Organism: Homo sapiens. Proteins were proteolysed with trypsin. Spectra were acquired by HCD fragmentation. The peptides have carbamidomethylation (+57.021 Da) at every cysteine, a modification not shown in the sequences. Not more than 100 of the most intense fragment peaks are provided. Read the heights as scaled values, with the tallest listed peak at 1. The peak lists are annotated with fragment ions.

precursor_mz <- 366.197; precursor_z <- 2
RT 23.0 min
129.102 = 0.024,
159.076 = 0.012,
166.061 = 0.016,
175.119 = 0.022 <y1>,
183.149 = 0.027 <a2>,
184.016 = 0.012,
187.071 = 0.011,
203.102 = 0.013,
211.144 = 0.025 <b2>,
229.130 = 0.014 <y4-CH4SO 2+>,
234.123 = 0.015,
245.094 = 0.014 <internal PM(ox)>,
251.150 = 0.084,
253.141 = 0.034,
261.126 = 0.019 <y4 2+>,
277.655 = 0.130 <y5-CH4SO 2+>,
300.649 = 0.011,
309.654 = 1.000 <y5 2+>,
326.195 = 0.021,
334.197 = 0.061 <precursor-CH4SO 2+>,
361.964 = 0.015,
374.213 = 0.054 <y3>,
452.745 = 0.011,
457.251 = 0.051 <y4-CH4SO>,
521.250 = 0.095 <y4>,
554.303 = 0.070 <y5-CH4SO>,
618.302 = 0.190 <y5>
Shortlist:
1. IPM(ox)AQR: 0.85
2. LPM(ox)AQR: 0.05
Mass alone cannot separate the I and L versions.
Calculated monoisotopic mass: 730.3796 Da
Intensity explained: 86%
Cleavages seen: 4 of 5
Precursor neutral mass: 730.379 Da